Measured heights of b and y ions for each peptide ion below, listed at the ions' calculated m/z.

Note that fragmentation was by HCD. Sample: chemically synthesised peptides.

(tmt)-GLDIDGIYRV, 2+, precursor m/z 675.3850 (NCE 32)
274.187=3 <y2> | 287.192=5 <b1> | 400.276=8 <b2>
437.251=2 <y3> | 515.303=53 <b3> | 607.356=100 <y5>
616.845=21 <b9^2> | 628.387=4 <b4> | 722.383=4 <y6>
743.414=90 <b5> | 800.435=20 <b6> | 835.467=32 <y7>
913.519=20 <b7> | 950.494=5 <y8> | 1063.578=2 <y9>
1076.583=5 <b8>

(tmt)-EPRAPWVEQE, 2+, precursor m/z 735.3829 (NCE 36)
148.060=11 <y1> | 276.119=17 <y2> | 359.213=91 <b1>
405.162=5 <y3> | 483.772=23 <b6^2> | 504.230=2 <y4>
533.306=27 <b7^2> | 597.827=100 <b8^2> | 612.367=13 <b3>
661.856=70 <b9^2> | 683.404=12 <b4> | 787.362=8 <y6>
858.399=5 <y7> | 966.536=11 <b6> | 1065.604=14 <b7>
1111.553=76 <y9> | 1194.647=20 <b8>

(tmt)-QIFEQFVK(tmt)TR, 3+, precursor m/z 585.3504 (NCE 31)
120.081=38 <immonium F> | 175.119=42 <y1> | 276.167=7 <y2>
317.216=5 <y3^2> | 358.229=50 <b1> | 366.750=8 <y4^2>
440.284=9 <y5^2> | 471.313=47 <b2> | 504.314=100 <y6^2>
568.835=9 <y7^2> | 618.381=35 <b3> | 633.424=11 <y3>
642.369=27 <y8^2> | 698.911=53 <y9^2> | 732.493=13 <y4>
739.942=29 <b8^2> | 747.424=70 <b4> | 790.466=53 <b9^2>
875.482=41 <b5> | 879.561=10 <y5> | 1007.620=7 <y6>
1022.551=18 <b6> | 1121.619=6 <b7> | 1283.731=9 <y8>
1396.815=5 <y9>

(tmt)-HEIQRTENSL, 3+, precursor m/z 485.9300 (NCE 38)
110.071=5 <immonium H> | 132.102=35 <y1> | 184.118=11 <b1^2>
219.134=19 <y2> | 248.639=10 <b2^2> | 305.182=5 <b3^2>
367.229=47 <b1> | 369.211=4 <b4^2> | 447.261=11 <b5^2>
480.759=7 <y8^2> | 496.272=51 <b2> | 562.307=69 <b7^2>
609.356=12 <b3> | 619.328=100 <b8^2> | 662.844=17 <b9^2>
737.414=6 <b4> | 847.427=8 <y7>

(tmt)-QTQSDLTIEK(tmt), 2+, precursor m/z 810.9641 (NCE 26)
358.229=56 <b1> | 376.276=58 <y1> | 459.276=21 <b2>
505.318=36 <y2> | 587.335=28 <b3> | 618.402=24 <y3>
674.367=11 <b4> | 719.450=29 <y4> | 789.394=100 <b5>
832.534=86 <y5> | 902.478=23 <b6> | 947.561=15 <y6>
1003.526=20 <b7> | 1034.593=26 <y7> | 1116.610=19 <b8>
1162.652=18 <y8> | 1245.652=36 <b9> | 1263.699=57 <y9>